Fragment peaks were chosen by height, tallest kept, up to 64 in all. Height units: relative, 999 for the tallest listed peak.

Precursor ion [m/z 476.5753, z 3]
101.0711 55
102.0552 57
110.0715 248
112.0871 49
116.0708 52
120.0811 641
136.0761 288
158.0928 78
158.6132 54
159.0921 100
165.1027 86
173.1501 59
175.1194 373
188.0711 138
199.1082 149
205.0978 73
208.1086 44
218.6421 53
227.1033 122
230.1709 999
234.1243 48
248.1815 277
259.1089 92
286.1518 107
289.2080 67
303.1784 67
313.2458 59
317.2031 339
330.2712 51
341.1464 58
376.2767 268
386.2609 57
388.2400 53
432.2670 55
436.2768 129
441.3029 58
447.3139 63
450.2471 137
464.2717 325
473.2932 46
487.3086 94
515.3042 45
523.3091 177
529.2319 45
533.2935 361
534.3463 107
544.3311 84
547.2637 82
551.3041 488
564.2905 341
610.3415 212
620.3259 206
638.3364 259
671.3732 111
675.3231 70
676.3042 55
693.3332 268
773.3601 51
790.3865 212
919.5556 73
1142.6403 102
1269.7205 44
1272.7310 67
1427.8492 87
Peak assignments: 175.1194 y1, 303.1784 y2, 450.2471 y3, 564.2905 y4, 693.3332 y5, 790.3865 y6, 317.2031 b1, 464.2717 b2, 551.3041 b3, 638.3364 b4, 158.0928 y1-NH3, 286.1518 y2-NH3, 547.2637 y4-NH3, 675.3231 y5-H2O, 676.3042 y5-NH3, 773.3601 y6-NH3, 533.2935 b3-H2O, 620.3259 b4-H2O, 289.2080 a1, 436.2768 a2, 523.3091 a3, 610.3415 a4, 199.1082 PE-CO internal, 227.1033 PE internal, 341.1464 PEN internal, 101.0711 Imm-Q, 102.0552 Imm-E, 112.0871 Imm-R-NH3, 120.0811 Imm-F, 230.1709 tag ion
ID: [TMT6plex]-SFSSPENFQR (firm, 99%)
PTMs: a TMT 6/10/11-plex tag on the N-terminus
Elemental formula: C60[13C]4H95N16[15N]O20
Precursor mass error: -0.2 ppm
Explained intensity: 67%
Backbone bonds with an ion: 9 of 9
Protein's organism: Homo sapiens
Measured neutral mass: 1426.704 Da
Order not fixed by the main ion series: none

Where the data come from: Sample source (organism): Homo sapiens. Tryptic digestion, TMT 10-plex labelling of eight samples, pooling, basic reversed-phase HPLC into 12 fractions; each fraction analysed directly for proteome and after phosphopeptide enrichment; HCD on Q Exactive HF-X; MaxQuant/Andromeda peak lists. Experimental condition: strain: iPSC line with NKX2-1 GFP and SFTPC tdTomato reporters; material: iPSC-derived alveolar epithelial type 2 cells; genotype: doxycycline-inducible KRAS G12D in AAVS1; extract: whole proteome; tmt mix: doxycycline vs vehicle. Enzymatic digestion was performed using trypsin. Spectra from Q Exactive HF-X. Fragment peaks have been charge-reduced to 1+ wherever their charge could be determined.